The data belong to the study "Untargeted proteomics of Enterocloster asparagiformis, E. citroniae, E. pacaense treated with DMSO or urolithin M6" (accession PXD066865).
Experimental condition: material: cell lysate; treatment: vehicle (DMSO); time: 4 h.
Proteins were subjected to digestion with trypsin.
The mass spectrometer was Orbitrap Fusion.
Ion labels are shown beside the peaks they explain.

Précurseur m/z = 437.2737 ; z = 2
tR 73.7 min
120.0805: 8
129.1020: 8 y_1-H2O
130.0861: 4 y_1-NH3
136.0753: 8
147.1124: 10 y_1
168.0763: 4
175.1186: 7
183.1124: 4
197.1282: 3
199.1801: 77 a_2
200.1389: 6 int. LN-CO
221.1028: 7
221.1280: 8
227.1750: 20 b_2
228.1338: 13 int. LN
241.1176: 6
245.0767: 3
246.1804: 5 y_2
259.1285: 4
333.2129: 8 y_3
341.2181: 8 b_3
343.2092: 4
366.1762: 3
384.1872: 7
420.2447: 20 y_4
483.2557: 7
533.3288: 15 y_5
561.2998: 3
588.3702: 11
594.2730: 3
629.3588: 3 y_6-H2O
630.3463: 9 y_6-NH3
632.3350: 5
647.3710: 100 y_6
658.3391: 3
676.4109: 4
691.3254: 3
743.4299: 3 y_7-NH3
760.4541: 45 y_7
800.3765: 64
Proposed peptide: ILNLSSVK
Probability: 99%
Modified residues: none | Chemical formula: C39H72N10O12 | Theoretical neutral mass: 872.5331 Da | Error: -0.3 ppm | Bonds covered: 7 of 7 | Neutral mass: 872.533 Da | Order not fixed by the main ion series: none